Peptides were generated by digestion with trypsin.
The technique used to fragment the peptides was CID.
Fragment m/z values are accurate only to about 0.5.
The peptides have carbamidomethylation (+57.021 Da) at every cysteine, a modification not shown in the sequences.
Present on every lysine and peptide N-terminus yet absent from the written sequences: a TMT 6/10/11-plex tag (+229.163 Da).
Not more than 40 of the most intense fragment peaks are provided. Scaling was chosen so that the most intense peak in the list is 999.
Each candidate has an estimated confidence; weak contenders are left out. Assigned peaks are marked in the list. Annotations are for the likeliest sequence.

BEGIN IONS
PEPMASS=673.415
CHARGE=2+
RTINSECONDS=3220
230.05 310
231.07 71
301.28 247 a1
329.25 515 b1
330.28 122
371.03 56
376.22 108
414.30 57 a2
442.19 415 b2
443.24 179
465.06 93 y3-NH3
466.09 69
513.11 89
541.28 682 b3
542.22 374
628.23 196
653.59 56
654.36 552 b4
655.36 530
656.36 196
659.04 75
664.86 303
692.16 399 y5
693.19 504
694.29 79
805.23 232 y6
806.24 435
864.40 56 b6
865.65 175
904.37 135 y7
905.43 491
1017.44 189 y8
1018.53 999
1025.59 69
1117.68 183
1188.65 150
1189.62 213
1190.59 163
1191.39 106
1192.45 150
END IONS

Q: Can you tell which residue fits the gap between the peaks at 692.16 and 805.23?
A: The step is 113.07; leucine or isoleucine (L/I) has residue mass 113.08 and matches it.

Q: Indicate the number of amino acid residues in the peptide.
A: 9 residues in total.

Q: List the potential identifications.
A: VLVIPICFR
Confidence: 0.99

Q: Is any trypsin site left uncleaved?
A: No site was missed.

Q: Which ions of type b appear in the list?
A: b1, b2, b3, b4 and b6.

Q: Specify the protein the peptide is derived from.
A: Leucine-rich repeat and calponin homology domain-containing protein 1 (LRCH1, Q9Y2L9), residues 245 to 253.

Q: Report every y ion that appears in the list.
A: y5, y6, y7 and y8.